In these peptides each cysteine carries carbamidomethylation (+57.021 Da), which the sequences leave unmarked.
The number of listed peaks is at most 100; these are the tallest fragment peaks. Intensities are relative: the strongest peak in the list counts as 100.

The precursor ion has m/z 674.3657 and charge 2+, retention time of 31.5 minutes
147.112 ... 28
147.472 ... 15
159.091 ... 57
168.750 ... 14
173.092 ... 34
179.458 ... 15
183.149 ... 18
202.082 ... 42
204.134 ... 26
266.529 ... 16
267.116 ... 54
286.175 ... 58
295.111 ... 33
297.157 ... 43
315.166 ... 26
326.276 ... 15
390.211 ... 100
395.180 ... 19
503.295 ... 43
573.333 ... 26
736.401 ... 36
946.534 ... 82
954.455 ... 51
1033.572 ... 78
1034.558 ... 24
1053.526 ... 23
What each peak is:
573.333 → y5
736.401 → y6 +Y
946.534 → y8 +PI
1033.572 → y9 +S
202.082 → b2 +NS
315.166 → b3 +I
297.157 → b3-H2O
Best match: NSISPIYPTSIR (strong, 90%)
Bond coverage: 5 of 11
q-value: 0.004

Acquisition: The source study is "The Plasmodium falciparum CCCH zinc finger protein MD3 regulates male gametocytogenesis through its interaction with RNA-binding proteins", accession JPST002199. Sample details: organism: Plasmodium falciparum. The digest was prepared with trypsin. The fragmentation method was HCD.